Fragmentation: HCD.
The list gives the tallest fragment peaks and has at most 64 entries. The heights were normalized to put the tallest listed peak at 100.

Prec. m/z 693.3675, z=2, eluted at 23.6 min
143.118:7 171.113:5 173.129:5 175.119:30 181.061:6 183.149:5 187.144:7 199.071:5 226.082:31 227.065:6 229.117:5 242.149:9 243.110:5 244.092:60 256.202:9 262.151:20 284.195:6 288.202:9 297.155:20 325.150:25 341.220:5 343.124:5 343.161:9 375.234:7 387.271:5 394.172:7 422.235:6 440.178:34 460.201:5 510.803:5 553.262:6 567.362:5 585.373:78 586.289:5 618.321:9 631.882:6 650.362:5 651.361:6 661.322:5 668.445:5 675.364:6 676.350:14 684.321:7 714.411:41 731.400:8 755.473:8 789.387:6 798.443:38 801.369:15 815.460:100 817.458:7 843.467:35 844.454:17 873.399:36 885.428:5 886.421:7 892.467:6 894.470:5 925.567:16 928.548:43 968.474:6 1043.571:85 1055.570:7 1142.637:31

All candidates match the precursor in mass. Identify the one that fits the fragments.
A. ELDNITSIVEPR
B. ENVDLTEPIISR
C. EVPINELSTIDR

(B)
Tally of matched b and y ions: 1 for A, 12 for B and 2 for C.

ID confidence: very high, 99%
Fragment annotation: 175.119 is y1, 226.082 is b2-H2O, 227.065 is b2-NH3, 229.117 is int. DL, 244.092 is b2, 262.151 is y2, 325.150 is b3-H2O, 343.161 is b3, 375.234 is y3, 440.178 is b4-H2O, 553.262 is b5-H2O, 567.362 is y5-H2O, 585.373 is y5, 714.411 is y6, 798.443 is y7-NH3, 801.369 is b7, 815.460 is y7, 928.548 is y8, 1043.571 is y9, 1142.637 is y10